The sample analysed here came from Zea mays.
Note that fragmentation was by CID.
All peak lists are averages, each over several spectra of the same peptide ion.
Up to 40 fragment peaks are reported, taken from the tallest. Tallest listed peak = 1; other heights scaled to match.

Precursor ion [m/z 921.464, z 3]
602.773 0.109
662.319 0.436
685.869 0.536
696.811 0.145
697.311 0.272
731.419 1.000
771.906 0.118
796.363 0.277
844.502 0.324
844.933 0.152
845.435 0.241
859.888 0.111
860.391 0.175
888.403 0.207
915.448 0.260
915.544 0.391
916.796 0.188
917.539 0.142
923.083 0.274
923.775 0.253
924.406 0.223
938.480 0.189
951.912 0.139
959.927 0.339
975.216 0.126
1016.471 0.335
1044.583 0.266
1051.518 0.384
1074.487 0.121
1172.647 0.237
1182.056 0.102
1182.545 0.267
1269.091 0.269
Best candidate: KFGNSQPEWFGNPTQEALPSTVLSK
Match probability: 0.90
Modifications: none | Chemical formula: C125H188N32O39 | Calculated monoisotopic mass: 2761.3711 Da | Share of listed intensity explained: 65% | Bond coverage: 9 of 24 | Order not shown by the fragments: K1-Q6, P7-E8, F10-N12, P13-T14, P19-K25
Annotated peaks: 602.773 [b10-NH3++] | 662.319 [b6] | 685.869 [y13++] | 696.811 [b12++] | 731.419 [y7] | 844.502 [y8] | 844.933 [y16++] | 845.435 [y16++ iso1] | 859.888 [b15++] | 860.391 [b15++ iso1] | 888.403 [b8] | 915.448 [precursor-H2O+++] | 915.544 [y9] | 924.406 [b16++] | 959.927 [b17++] | 1016.471 [b18++] | 1044.583 [y10] | 1074.487 [b9] | 1172.647 [y11]